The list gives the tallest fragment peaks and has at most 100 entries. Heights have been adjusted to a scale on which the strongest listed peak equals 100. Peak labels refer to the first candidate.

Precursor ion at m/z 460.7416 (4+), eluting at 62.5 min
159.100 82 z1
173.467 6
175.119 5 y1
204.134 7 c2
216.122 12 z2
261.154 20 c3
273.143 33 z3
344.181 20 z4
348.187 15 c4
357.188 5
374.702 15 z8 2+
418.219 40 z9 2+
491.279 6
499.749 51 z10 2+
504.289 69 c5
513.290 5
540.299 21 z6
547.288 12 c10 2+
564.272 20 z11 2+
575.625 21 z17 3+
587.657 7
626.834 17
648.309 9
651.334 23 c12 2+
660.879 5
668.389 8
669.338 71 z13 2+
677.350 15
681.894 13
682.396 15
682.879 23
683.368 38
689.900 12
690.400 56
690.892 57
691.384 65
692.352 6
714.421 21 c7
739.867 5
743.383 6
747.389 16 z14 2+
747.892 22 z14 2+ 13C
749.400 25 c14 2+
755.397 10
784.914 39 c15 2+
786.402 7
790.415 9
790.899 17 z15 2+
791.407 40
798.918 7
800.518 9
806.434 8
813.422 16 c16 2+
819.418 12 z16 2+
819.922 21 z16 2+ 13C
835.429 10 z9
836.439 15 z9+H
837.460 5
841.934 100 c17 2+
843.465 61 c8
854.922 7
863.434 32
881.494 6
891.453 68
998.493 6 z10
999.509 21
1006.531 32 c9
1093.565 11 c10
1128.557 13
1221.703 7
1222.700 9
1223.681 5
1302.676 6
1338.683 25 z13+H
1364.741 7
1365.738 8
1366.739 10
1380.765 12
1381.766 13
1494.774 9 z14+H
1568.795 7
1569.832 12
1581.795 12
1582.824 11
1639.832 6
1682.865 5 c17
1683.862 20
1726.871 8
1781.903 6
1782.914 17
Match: VSGSRLPEYSAHVPAGGR - 0.99
Modified residues: none; Calculated mass: 1838.9387 Da; Mass error: -0.8 ppm; Matched intensity: 56%; Bond coverage: 14 of 17; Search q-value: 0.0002; Taxon: Mus musculus; Measured neutral mass: 1838.937 Da

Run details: The sample under study is from Mus musculus. Conditions of this sample: run type: fraction series; strain: C57BL/6; material: hippocampus; extract: synaptosome fraction; treatment: DSSO cross-linking; fraction: SCX fraction 19. Peptides were produced with trypsin as the protease. Spectra from LTQ Orbitrap Elite, fragmentation method ETD.